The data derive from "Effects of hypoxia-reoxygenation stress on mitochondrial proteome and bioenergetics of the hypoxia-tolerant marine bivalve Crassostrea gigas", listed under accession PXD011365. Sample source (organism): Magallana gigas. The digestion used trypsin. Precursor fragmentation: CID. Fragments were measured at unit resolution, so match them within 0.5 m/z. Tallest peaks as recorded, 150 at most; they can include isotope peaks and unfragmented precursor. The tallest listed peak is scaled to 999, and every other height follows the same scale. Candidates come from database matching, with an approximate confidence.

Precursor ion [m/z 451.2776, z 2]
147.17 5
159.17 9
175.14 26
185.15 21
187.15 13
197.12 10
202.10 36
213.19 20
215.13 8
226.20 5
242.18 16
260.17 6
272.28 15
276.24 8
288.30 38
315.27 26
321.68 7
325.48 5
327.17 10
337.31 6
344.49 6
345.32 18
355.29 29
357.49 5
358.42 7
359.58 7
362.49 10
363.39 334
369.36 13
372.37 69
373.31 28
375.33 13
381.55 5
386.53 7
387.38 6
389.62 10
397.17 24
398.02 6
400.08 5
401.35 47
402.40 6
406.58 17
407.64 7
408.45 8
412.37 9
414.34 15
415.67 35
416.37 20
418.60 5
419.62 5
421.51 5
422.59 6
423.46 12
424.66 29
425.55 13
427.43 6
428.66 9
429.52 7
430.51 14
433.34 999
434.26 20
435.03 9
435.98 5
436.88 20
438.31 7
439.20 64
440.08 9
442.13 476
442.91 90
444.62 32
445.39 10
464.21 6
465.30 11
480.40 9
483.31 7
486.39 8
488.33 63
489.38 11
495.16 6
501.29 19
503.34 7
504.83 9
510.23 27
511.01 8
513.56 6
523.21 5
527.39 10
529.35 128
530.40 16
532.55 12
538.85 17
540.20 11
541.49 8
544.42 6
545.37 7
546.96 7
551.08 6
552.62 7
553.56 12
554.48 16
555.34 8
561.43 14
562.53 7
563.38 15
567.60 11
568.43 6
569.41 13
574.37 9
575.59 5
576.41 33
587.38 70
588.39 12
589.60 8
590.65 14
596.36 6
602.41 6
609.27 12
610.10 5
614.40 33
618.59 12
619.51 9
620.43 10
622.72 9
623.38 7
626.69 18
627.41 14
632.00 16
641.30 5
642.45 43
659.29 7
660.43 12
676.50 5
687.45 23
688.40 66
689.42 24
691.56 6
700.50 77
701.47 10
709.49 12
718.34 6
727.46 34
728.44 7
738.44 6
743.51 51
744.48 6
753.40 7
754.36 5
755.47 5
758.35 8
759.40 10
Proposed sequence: ASTIQIIR
Confidence in the match: confident
Mods: none | Theoretical neutral mass: 900.5393 Da | Precursor error: +1.5 ppm | Matched intensity: 32% | Cleavages seen: 6 of 7 | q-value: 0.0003 | Measured neutral mass: 900.541 Da | Residues the ladder does not order: A1-S2
Peak labels: y1 175.14, y2 288.30, b4-H2O 355.29, y6-H2O^2 363.39, y6^2 372.37, y3 401.35, y3 13C 402.40, prec-H2O^2 442.13, y4 529.35, y4 13C 530.40, b6 614.40, y5 642.45, b7 727.46, b7 13C 728.44, y6 743.51, y6 13C 744.48